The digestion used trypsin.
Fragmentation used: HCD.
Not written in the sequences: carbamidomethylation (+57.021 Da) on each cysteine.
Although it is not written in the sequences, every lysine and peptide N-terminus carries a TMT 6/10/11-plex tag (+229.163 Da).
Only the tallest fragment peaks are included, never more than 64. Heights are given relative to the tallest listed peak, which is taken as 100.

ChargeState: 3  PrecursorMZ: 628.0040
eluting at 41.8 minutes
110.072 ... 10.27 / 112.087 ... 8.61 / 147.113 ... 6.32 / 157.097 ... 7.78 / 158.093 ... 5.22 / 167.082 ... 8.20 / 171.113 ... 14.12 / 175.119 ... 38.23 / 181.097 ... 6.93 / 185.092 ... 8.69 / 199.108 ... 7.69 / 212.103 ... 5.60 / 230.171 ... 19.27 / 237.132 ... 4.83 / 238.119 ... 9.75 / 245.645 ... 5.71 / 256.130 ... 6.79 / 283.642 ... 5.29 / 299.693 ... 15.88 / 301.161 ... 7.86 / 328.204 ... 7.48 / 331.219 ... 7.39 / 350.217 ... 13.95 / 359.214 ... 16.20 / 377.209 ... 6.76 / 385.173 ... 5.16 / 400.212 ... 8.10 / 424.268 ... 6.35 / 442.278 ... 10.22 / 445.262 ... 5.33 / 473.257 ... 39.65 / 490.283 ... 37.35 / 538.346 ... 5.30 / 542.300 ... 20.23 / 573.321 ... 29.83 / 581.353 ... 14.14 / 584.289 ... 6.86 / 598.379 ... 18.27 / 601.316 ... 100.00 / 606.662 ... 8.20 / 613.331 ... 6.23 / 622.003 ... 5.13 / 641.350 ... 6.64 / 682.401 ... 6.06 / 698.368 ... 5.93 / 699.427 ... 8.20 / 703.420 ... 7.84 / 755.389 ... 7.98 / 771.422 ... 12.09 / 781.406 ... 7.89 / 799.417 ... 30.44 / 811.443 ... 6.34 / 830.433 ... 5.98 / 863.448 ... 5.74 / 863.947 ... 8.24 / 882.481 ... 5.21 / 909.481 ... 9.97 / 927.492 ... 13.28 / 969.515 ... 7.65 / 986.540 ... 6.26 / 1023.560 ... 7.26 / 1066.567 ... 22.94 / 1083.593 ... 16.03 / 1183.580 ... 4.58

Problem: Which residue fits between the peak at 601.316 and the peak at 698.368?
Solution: Between the peaks lies a gap of 97.052, matching proline (P), for which the residue mass is 97.053.

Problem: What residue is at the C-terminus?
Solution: R, arginine.

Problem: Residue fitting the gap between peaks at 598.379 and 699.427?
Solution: Peak-to-peak difference 101.048; matches threonine (T), residue mass 101.048.

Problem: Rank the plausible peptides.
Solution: ENQPTPSAETPVARR (secure)

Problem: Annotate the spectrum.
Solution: 601.316 b3; 473.257 b2; 175.119 y1; 799.417 b5; 573.321 a3; 1066.567 y10-NH3; 542.300 y10²⁺; 230.171 tag ion; 598.379 y5; 359.214 b1; 1083.593 y10; 299.693 y5²⁺; 581.353 y5-NH3; 171.113 int. VA; 350.217 y6²⁺; 771.422 a5; 238.119 int. PSA-H2O; 185.092 int. PS; 112.087 imm(R-NH3); 167.082 int. PS-H2O; 699.427 y6; 781.406 b5-H2O; 157.097 int. PS-CO; 199.108 int. PT; 969.515 y9-NH3; 331.219 y2; 181.097 int. PT-H2O; 584.289 b3-NH3; 256.130 int. PSA; 641.350 y12²⁺; 424.268 int. PVAR; 811.443 y7-NH3; 986.540 y9; 682.401 y6-NH3; 698.368 b4; 445.262 a2; 158.093 y1-NH3; 882.481 y8-NH3; 385.173 int. PSAE; 622.003 precursor-H2O³⁺; 1183.580 b9

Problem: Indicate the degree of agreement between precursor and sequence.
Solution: The mass error is -0.3 ppm, as the calculated m/z is 628.0042.

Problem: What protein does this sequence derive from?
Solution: Titin (clone 1.14, B7Z0I8), residues 728 to 742; it is shared, with other genes numbering 1.

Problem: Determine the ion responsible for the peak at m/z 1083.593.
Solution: The peak at m/z 1083.593 comes from y10, that is, the last 10 residues (PSAETPVARR), charge 1+.